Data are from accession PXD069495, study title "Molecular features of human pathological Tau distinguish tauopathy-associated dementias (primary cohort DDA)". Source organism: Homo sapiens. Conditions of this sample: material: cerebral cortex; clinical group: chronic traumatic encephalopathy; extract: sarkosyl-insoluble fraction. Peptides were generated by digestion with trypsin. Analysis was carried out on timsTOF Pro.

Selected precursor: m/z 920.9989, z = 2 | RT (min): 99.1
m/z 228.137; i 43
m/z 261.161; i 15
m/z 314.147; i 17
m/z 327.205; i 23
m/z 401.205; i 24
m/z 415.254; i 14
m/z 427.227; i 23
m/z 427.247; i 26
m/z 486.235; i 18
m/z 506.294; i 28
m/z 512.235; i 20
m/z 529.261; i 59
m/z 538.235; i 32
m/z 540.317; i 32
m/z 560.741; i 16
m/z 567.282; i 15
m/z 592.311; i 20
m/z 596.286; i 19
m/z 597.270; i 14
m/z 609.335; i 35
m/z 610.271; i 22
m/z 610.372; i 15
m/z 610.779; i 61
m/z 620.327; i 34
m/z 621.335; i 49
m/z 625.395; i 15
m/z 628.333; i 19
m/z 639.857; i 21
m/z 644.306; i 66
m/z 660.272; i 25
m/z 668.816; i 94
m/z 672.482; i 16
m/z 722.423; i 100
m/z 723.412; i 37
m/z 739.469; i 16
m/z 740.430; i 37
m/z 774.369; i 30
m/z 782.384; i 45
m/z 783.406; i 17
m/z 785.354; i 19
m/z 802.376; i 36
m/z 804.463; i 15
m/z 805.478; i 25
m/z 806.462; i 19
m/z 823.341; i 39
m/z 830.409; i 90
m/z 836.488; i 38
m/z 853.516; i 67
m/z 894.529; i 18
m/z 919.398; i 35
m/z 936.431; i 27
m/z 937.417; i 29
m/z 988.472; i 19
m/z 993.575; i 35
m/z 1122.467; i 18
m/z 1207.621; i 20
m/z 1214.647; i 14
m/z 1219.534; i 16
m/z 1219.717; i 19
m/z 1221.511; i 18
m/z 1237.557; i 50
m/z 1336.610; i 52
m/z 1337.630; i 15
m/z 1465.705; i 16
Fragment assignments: y8 = 830.41 | y10 = 988.47 | y12 = 1214.65 | b3 = 314.15 | b4 = 427.23 | b5 = 540.32 | b7 = 740.43 | b8 = 853.52 | b6-18 = 609.34 | b7-18 = 722.42 | b8-17 = 836.49 | b10-18 = 993.58 | PSTMLN internal = 644.31
Possible peptides:
1) NAQLLSLISAPSTMLNPA (90%)
Mods: none
Molecular formula: C80H137N21O26S
Monoisotopic mass: 1839.9764 Da
Precursor error: +3.7 ppm
Cleavages seen: 7 of 17
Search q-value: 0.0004
Protein: Nck-associated protein 1 (NCKAP1, Q9Y2A7)
Residues: 226-243
Protein's organism: Homo sapiens
Measured neutral mass: 1839.983 Da
Specificity: one end was not made by the enzyme
Stretches of unproven order: N1-Q3, S9-A10, P11-A18